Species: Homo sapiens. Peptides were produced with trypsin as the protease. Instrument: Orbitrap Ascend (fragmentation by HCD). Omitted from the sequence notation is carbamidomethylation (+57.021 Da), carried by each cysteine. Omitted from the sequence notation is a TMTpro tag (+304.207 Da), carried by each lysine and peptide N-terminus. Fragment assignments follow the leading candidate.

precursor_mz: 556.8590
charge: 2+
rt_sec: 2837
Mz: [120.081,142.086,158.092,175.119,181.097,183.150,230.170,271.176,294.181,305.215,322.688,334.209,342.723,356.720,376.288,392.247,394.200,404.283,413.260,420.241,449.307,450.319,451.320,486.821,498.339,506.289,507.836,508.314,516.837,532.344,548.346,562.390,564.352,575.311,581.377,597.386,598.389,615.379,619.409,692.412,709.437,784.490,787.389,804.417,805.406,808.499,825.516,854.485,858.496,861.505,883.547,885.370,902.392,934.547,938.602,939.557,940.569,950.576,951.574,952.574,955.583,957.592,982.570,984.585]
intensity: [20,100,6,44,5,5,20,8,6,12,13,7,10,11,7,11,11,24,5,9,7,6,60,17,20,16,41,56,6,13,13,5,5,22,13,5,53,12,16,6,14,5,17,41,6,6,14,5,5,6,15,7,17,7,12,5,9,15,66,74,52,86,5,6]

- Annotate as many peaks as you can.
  [(158.092, "y1-NH3"), (175.119, "y1"), (271.176, "y2-NH3"), (305.215, "intact tag"), (376.288, "a1"), (404.283, "b1"), (498.339, "y4"), (532.344, "b2"), (548.346, "parent-NH3^2"), (564.352, "y5-NH3"), (581.377, "y5"), (615.379, "b3"), (692.412, "y6-NH3"), (709.437, "y6"), (825.516, "b5"), (938.602, "b6")]

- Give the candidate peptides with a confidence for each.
  #1 VQT(-18.01)PLLR [90%]

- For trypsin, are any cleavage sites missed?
  No, none.

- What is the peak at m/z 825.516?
  The signal at m/z 825.516 is annotated b5: the first 5 residues (VQTPL), charge 1+.

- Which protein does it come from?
  Septin-9 (SEPTIN9, Q9UHD8), residues 47 to 53.

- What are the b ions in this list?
  b1, b2, b3, b5 and b6.